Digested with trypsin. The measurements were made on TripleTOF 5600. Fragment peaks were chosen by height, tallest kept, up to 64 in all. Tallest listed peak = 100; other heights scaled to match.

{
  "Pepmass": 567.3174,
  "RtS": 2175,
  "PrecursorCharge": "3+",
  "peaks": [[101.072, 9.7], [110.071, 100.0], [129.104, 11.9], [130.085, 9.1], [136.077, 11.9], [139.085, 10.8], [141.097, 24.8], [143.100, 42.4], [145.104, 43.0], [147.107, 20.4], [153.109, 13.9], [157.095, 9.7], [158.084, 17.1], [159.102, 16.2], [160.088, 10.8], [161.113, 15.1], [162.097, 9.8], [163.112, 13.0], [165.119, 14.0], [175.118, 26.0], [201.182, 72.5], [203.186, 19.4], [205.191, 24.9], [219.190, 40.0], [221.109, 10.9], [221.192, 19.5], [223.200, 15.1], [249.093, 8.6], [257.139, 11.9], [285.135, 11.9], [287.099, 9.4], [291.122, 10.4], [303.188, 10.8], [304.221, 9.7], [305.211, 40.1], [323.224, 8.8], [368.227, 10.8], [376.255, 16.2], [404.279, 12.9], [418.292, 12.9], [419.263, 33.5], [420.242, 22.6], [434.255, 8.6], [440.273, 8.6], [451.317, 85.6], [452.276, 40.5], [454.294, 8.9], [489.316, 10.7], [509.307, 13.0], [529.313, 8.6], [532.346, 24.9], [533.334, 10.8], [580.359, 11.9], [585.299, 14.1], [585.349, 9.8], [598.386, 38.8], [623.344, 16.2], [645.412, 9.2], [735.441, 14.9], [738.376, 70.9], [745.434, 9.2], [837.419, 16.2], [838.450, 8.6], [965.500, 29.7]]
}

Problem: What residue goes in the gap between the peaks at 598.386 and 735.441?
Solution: Difference 137.055, in line with histidine (H) (residue mass 137.059).

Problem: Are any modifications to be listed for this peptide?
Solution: Yes, the following: an iTRAQ 8-plex tag on the N-terminus and an iTRAQ 8-plex tag on K9.

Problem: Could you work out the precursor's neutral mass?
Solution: 1698.930 Da, where the mass equals 3 times (m/z − 1.00728).

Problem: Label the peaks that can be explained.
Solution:
451.317 y1 +K[iTRAQ8plex]
598.386 y2 +F
735.441 y3 +H
368.227 y3++
452.276 b1 +[iTRAQ8plex]-F
509.307 b2 +G
623.344 b3 +N
738.376 b4 +D
965.500 b6 +VQ
287.099 int. GND
101.072 Q immonium
110.071 H immonium
305.211 whole tag

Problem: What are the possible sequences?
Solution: [iTRAQ8plex]-FGNDVQHFK[iTRAQ8plex], near certain, 99%

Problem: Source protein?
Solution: Growth factor receptor-bound protein 2 (GRB2, P62993), residues 101 to 109.

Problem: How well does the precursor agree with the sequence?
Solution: Calculated m/z: 567.3174; error: 0.0 ppm.

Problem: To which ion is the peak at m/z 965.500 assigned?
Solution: The annotation at m/z 965.500 is b6, which stands for the first 6 residues (FGNDVQ), charge 1+.

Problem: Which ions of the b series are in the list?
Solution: b1, b2, b3, b4 and b6.